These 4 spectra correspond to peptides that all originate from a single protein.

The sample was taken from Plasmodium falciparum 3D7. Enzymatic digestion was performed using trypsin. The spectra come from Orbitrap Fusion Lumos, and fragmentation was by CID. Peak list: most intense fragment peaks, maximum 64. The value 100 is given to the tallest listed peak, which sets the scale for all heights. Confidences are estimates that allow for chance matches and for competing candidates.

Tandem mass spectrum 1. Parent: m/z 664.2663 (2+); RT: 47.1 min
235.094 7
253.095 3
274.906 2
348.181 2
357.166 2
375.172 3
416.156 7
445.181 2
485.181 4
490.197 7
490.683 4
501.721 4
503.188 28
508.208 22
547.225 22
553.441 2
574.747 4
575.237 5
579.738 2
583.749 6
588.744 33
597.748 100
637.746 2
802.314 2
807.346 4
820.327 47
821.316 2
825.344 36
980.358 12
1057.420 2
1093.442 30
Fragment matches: 235.094 is y2; 253.095 is b2; 375.172 is internal C(cam)LT; 416.156 is b3; 485.181 is b4-H2O; 490.197 is y4-H2O; 490.683 is b8 2+; 503.188 is b4; 508.208 is y4; 547.225 is b9 2+; 588.744 is b10-H2O 2+; 597.748 is b10 2+; 802.314 is b7-H2O; 820.327 is b7; 825.344 is y7; 980.358 is b8; 1093.442 is b9
Peptide candidates:
#1 DHYSPGYC(cam)LTD (high, 99%)

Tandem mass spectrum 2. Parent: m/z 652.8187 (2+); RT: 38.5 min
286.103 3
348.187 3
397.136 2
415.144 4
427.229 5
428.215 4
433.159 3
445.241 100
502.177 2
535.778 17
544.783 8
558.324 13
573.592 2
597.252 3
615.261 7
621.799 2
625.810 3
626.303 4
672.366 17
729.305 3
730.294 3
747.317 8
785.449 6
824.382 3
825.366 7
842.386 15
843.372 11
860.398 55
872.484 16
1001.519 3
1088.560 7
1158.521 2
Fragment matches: 286.103 is b3-H2O; 348.187 is y3; 415.144 is b4-H2O; 427.229 is y4-H2O; 428.215 is y4-NH3; 433.159 is b4; 445.241 is y4; 502.177 is b5-H2O; 535.778 is y10-H2O 2+; 544.783 is y10 2+; 558.324 is y5; 615.261 is b6-H2O; 672.366 is y6; 729.305 is b7-H2O; 730.294 is b7-NH3; 747.317 is b7; 785.449 is y7; 842.386 is b8-H2O; 843.372 is b8-NH3; 860.398 is b8; 872.484 is y8; 1001.519 is y9; 1088.560 is y10; 1158.521 is b11
Peptide candidates:
#1 DTSESLNLPSNK (high, 99%)

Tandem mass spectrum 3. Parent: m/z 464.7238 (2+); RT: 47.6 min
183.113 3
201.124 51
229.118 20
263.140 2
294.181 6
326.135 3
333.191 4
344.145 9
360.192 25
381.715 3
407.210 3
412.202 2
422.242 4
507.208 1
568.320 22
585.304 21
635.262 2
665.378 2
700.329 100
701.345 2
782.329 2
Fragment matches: 201.124 is a2; 229.118 is b2; 294.181 is y2; 326.135 is b3-H2O; 344.145 is b3; 407.210 is y6 2+; 422.242 is y3; 507.208 is b4; 585.304 is y4; 635.262 is b5; 700.329 is y5; 782.329 is b6
Peptide candidates:
#1 DLDYQFK (high, 99%)

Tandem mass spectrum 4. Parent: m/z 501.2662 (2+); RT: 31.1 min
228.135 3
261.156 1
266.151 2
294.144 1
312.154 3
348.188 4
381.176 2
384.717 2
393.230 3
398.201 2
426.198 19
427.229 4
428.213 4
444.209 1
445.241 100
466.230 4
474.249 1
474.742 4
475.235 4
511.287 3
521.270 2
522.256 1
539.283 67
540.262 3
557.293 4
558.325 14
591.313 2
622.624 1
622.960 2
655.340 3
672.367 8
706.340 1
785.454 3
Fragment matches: 228.135 is internal LN; 261.156 is y2; 312.154 is b3-H2O; 348.188 is y3; 384.717 is y7-NH3 2+; 393.230 is y7 2+; 426.198 is b4-H2O; 427.229 is y4-H2O; 428.213 is y4-NH3; 444.209 is b4; 445.241 is y4; 539.283 is b5-H2O; 540.262 is b5-NH3; 557.293 is b5; 558.325 is y5; 655.340 is y6-NH3; 672.367 is y6; 785.454 is y7
Peptide candidates:
#1 ESLNLPSNK (high, 99%)

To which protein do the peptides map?
Serine-repeat antigen protein 6 (SERA6, Q9TY96).

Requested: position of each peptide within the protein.
DTSESLNLPSNK (55-66), ESLNLPSNK (58-66), DLDYQFK (410-416), DHYSPGYCLTD (1009-1019).

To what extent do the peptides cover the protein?
30 of 1031 residues (3%).